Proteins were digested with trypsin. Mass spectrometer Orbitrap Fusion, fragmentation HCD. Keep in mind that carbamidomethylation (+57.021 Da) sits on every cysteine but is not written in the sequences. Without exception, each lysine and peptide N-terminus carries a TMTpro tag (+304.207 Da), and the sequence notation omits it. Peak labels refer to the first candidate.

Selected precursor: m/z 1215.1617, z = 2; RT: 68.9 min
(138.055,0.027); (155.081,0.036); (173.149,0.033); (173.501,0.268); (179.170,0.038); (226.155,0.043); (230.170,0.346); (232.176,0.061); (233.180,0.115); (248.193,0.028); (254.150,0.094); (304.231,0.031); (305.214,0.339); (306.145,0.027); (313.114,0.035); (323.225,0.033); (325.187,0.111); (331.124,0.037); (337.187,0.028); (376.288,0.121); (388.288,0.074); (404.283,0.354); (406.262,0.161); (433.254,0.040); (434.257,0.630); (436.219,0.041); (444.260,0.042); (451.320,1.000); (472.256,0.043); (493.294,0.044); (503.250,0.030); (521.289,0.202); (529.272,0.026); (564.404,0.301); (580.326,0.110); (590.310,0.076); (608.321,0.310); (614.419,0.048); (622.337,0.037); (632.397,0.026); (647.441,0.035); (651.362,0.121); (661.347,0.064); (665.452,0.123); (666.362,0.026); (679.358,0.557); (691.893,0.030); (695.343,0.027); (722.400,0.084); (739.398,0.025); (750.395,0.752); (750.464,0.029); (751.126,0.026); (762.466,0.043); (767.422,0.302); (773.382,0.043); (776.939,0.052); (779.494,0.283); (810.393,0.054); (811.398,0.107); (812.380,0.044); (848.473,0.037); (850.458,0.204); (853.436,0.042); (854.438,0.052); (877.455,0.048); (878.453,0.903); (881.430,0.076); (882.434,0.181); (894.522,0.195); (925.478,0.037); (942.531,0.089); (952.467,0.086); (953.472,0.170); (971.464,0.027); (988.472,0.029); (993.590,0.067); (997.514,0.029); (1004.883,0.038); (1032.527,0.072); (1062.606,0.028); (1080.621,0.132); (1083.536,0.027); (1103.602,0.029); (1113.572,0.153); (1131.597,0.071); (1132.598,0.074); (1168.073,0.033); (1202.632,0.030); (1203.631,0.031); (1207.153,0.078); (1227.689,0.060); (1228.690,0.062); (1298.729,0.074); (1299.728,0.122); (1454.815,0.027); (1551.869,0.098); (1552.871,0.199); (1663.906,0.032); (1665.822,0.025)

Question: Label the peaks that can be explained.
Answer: y1 +K (451.320); y2 +I (564.404); y3 +T (665.452); y4 +N (779.494); y5 +D (894.522); y6 +V (993.590); y7 +S (1080.621); y8 +F (1227.689); y9 +A (1298.729); y11 +GV (1454.815); y12 +P (1551.869); b1 +E (434.257); b2 +S (521.289); b3 +S (608.321); b4 +A (679.358); b5 +A (750.395); b6 +Q (878.453); b8 +PG (1032.527); b9 +V (1131.597); b10 +A (1202.632); y3-H2O (647.441); y4-NH3 (762.466); y7-H2O (1062.606); b3-H2O (590.310); b4-H2O (661.347); a1 (406.262); a2 (493.294); a3 (580.326); a4 (651.362); a5 (722.400); a6 (850.458); a9 (1103.602); internal PG (155.081); internal PGV (254.150); internal AFS (306.145); internal DNT-H2O (313.114); internal PGVA (325.187); internal DNT (331.124); internal PGVAF (472.256); intact tag (305.214); b9 M+1 (1132.598); b10 M+1 (1203.631); y8 M+1 (1228.690)

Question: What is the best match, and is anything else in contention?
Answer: ESSAAQPGVAFSVDNTIK
Estimated probability: 99%

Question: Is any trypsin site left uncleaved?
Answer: There are none.

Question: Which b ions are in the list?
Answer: b1, b2, b3, b4, b5, b6, b8, b9 and b10.